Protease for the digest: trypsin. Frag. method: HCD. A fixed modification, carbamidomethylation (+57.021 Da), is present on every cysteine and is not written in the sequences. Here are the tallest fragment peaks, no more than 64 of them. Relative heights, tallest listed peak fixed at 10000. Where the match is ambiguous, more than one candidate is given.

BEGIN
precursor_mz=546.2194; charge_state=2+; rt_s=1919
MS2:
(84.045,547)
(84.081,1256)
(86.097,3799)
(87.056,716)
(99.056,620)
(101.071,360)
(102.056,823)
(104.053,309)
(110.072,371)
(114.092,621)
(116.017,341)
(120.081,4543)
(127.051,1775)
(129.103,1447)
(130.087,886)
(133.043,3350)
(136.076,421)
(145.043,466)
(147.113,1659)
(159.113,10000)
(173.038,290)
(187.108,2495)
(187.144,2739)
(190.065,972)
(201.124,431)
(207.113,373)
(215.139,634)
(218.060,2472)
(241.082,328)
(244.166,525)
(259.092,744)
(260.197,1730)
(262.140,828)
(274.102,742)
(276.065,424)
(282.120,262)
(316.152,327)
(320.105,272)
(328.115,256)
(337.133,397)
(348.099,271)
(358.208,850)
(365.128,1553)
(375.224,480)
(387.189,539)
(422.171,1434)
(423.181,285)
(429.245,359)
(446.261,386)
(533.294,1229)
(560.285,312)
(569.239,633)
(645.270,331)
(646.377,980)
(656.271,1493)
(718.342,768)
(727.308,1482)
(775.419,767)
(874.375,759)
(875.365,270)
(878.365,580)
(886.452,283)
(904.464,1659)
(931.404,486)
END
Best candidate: CGFASFCDK
Probability correct: 99%
Modified residues: only the fixed ones; Formula: C46H66N12O15S2; Monoisotopic mass: 1090.4212 Da; Error: +2.8 ppm; Bond coverage: 8 of 8; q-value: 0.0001; Precursor neutral mass: 1090.424 Da; Residues whose order the peaks leave open: none
Peak identities: 84.081 = Imm-K-NH3, 120.081 = Imm-F, 129.103 = y(1)-H2O, 130.087 = y(1)-NH3, 133.043 = a(1), 147.113 = y(1), 190.065 = a(2), 218.060 = b(2), 262.140 = y(2), 337.133 = a(3), 365.128 = b(3), 422.171 = y(3), 569.239 = y(4), 656.271 = y(5), 727.308 = y(6), 874.375 = y(7), 931.404 = y(8)
Apparently also in the isolation window: SVEELSADIK (2+), giving 187.108 = b(2), 260.197 = y(2), 316.152 = b(3), 375.224 = y(3), 446.261 = y(4), 533.294 = y(5), 646.377 = y(6), 775.419 = y(7), 904.464 = y(8)